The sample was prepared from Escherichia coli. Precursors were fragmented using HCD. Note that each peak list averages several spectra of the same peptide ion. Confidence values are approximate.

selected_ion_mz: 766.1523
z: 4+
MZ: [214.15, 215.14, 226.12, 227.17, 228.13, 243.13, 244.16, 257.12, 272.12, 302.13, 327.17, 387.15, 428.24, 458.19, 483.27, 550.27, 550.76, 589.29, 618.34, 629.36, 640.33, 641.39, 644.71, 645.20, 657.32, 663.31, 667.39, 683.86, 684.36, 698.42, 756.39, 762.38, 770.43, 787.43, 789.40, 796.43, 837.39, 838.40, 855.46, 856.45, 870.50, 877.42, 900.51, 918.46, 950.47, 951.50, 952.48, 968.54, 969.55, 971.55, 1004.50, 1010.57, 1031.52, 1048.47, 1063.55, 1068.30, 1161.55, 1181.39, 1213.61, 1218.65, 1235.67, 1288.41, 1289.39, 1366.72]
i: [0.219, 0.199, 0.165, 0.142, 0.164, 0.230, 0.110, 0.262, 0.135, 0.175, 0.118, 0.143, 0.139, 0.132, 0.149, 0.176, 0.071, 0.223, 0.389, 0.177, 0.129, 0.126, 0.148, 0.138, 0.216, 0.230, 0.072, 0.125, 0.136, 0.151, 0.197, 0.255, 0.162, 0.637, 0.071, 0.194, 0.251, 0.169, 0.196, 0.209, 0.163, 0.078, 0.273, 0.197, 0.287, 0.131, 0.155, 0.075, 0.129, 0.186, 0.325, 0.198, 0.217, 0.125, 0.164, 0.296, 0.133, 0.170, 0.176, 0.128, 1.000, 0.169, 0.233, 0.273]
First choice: GAQATDIVVLVVAADDGVMPQ[Deamidated]TIEAIQHAK (moderate); or GAQ[Deamidated]ATDIVVLVVAADDGVMPQTIEAIQHAK (very weak)
Protein match: Translation initiation factor IF-2 (infB, P0A705) | Position in protein: 458-487 | Organism: Escherichia coli
Peak identities for the leading candidate: 483.27: y4, 667.39: y6, 796.43: y7, 1010.57: y9, 877.42: y16^2, 257.12: b3, 657.32: b7, 756.39: b8, 855.46: b9, 968.54: b10, 1218.65: y11-H2O